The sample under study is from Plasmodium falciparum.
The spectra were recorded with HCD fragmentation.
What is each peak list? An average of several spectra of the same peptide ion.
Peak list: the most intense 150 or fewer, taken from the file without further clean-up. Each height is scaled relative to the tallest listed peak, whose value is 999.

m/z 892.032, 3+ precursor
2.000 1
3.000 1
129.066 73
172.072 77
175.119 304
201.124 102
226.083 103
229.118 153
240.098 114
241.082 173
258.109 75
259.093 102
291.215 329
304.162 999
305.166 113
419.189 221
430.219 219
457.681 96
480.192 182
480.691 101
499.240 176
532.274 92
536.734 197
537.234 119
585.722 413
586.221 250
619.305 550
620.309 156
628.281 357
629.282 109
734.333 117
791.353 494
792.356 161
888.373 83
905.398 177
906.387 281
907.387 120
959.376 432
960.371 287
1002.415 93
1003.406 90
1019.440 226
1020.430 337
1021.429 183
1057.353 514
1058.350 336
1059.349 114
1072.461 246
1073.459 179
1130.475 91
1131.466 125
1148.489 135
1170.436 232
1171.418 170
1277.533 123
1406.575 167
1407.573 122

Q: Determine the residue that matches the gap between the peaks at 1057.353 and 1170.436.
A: A residue mass of 113.084, that of leucine or isoleucine (L/I), matches the observed gap of 113.083.

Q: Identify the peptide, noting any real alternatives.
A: (itraq4)-GNNS(ph)EC(cam)GNIVEEQNNGDSLDER
How sure: 98%
Runners-up: none found

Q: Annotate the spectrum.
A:
ion	m/z
y1	175.119
y2	304.162
y3	419.189
y4	532.274
y5	619.305
y6	734.333
y7	791.353
y8	905.398
y9	1019.440
b3	430.219
b8	1057.353
b9	1170.436
y8-NH3	888.373
y9-NH3	1002.415
y10-NH3	1130.475
b4-H3PO4	499.240
b5-H3PO4	628.281
b8-H3PO4	959.376
b9-H3PO4	1072.461
GN internal	172.072
SL internal	201.124
VE internal	229.118
EQ-H2O internal	240.098
EE-H2O internal	241.082
EQ internal	258.109
EE internal	259.093
y2 13C	305.166
y5 13C	620.309
b5-H3PO4 13C	629.282
y7 13C	792.356
b8-H3PO4 13C	960.371
y9-NH3 13C	1003.406
b8 13C	1058.350
b8 13C2	1059.349
b9-H3PO4 13C	1073.459
y10-NH3 13C	1131.466

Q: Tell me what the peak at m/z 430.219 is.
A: mz=430.219; ion=b3; description=the first 3 residues (GNN), charge 1+

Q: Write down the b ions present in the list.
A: b3, b8 and b9.

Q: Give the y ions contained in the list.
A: y1, y2, y3, y4, y5, y6, y7, y8 and y9.